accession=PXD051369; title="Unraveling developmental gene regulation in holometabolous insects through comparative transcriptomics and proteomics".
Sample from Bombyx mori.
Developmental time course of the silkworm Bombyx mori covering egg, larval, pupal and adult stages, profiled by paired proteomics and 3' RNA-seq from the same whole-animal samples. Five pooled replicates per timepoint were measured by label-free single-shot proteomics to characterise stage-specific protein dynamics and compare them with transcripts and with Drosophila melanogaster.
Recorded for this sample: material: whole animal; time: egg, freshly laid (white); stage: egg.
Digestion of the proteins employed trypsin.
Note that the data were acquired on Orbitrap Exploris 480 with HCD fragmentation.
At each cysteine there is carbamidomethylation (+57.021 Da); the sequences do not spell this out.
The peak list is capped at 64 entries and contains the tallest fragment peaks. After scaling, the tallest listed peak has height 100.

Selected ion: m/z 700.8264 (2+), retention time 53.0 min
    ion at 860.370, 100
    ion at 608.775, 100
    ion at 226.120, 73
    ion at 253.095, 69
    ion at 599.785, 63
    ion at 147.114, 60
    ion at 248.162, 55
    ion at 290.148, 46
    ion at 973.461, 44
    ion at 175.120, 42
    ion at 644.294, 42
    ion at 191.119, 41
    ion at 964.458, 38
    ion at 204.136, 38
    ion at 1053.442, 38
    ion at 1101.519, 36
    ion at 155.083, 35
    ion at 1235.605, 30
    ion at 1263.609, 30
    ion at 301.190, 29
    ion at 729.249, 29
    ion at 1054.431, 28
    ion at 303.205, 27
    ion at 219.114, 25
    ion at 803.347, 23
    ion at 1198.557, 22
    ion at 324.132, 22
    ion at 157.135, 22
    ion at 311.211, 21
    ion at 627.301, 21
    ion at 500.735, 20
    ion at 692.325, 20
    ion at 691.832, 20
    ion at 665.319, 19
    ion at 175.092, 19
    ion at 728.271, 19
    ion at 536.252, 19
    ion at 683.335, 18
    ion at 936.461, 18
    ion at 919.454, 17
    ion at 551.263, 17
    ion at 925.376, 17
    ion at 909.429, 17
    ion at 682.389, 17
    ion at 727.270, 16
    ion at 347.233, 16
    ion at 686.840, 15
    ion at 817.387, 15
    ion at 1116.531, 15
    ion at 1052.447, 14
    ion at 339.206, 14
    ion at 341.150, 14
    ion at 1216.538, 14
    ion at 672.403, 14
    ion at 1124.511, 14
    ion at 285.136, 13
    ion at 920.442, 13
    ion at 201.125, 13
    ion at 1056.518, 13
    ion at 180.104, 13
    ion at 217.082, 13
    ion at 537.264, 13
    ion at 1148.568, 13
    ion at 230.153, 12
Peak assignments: 175.12 (y1 +R) | 290.15 (y2 +D) | 803.35 (y7) | 860.37 (y8 +G) | 973.46 (y9 +L) | 1101.52 (y11 +GA) | 551.26 (y11^2) | 1198.56 (y12 +P) | 599.79 (y12^2) | 175.09 (a2) | 691.83 (precursor-H2O^2) | 692.33 (precursor-NH3^2) | 226.12 (internal APG) | 339.21 (internal PGAL)
Rank 1: MAPGALGGGHFDDR
Certainty: very high
Mods: none; Chemical formula: C59H89N19O19S; Calculated mass: 1399.6303 Da; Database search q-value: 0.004; Source protein: Sterol carrier protein 2 (SCPx, Q2QAJ8); Position in protein: 112-125; Order taken from the database: M1-A2, G4-A5, G8-D12